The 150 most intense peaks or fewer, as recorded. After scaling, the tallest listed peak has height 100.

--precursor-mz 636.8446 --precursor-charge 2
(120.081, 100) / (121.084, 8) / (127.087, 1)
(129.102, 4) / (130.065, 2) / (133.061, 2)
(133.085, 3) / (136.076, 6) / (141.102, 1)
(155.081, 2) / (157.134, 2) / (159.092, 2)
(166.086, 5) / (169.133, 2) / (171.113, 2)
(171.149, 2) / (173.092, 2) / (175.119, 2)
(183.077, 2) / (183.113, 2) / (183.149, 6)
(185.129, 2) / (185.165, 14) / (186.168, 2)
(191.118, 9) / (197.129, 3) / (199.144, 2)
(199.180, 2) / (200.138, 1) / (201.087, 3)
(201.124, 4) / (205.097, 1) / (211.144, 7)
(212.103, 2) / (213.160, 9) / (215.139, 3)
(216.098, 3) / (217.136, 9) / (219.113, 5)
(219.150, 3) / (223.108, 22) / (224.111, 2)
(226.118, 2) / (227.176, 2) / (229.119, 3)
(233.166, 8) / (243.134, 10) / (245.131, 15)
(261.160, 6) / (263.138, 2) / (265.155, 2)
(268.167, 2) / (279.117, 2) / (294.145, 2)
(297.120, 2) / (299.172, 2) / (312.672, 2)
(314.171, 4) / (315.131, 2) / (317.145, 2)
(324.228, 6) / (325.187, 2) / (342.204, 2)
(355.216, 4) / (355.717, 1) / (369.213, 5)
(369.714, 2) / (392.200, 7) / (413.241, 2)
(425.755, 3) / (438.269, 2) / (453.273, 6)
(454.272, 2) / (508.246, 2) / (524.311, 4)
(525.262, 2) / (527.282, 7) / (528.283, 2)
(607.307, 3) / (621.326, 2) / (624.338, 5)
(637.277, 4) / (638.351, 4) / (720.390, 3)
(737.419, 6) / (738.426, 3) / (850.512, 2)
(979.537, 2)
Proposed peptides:
1. IVEANPLLEAFG, 99%
Protein: Unconventional myosin-VI (Myo6, Q64331)
Species: Mus musculus
Measured neutral mass: 1271.675 Da
Interpreted peaks:
immonium F	120.081
immonium F iso1	121.084
internal-EA-CO	173.092
internal-EA-H2O	183.077
internal-PL-CO	183.149
a2	185.165
a2 iso1	186.168
internal-AF-CO	191.118
internal-LL-CO	199.180
internal-EA	201.087
internal-VE-CO	201.124
y2-H2O	205.097
internal-PL	211.144
internal-NP	212.103
b2	213.160
internal-LE-CO	215.139
internal-AF	219.113
y2	223.108
y2 iso1	224.111
internal-LL	227.176
internal-VE	229.119
internal-LE	243.134
y3	294.145
internal-EAN-H2O	297.120
internal-LEA	314.171
internal-EAN	315.131
internal-PLL	324.228
internal-NPL	325.187
b3	342.204
b4	413.241
internal-NPLL	438.269
internal-PLLE	453.273
internal-PLLE iso1	454.272
internal-PLLEA	524.311
b5	527.282
b5 iso1	528.283
b6-NH3	607.307
b6	624.338
b7-NH3	720.390
b7	737.419
b7 iso1	738.426
b8	850.512
b9	979.537

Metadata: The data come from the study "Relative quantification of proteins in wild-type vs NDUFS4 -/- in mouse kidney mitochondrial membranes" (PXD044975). Source species: Mus musculus. Proteolysis: trypsin. The spectra come from Q Exactive HF, and fragmentation was by HCD.